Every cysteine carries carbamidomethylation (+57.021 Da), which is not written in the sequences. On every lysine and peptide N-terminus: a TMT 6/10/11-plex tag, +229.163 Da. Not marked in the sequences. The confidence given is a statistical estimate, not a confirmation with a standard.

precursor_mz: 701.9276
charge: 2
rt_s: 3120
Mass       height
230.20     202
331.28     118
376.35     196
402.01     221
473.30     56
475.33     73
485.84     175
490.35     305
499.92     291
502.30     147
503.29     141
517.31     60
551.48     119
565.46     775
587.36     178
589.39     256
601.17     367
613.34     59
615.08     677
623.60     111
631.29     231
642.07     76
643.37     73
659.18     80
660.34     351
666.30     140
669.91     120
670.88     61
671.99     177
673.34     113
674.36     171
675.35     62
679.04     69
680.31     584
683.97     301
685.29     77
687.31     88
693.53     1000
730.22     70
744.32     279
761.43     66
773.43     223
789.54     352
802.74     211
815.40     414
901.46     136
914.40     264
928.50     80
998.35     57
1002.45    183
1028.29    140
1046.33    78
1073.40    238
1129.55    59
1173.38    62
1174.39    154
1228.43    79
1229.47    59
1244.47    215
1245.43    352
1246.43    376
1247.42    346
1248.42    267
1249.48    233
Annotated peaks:
| m/z | ion |
|---|---|
| 490.35 | y4 |
| 660.34 | y6 |
| 761.43 | y7 |
| 1129.55 | b9 |
| 473.30 | y4-NH3 |
| 643.37 | y6-NH3 |
| 744.32 | y7-NH3 |
Match: ISVLTVADTVR (likely, 75%); else another sequence or form (long shot, 25%)
Observed mass: 1401.841 Da

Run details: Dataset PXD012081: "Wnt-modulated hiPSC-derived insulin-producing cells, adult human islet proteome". Sample source (organism): Homo sapiens. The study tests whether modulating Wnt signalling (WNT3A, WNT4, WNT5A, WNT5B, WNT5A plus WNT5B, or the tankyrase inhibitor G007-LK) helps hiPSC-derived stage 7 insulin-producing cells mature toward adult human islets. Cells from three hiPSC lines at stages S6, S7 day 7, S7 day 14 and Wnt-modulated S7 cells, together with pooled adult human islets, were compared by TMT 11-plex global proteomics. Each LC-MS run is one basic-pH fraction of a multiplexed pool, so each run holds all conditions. Conditions of this sample: run type: fraction series; material: hiPSC-derived pancreatic endocrine cells and adult pancreatic islets (mixed in TMT pool); extract: basic pH reversed-phase peptide fraction. The protease used was trypsin. The spectra come from Orbitrap Fusion, and fragmentation was by CID. MS2 resolution: low (0.5 m/z tolerance).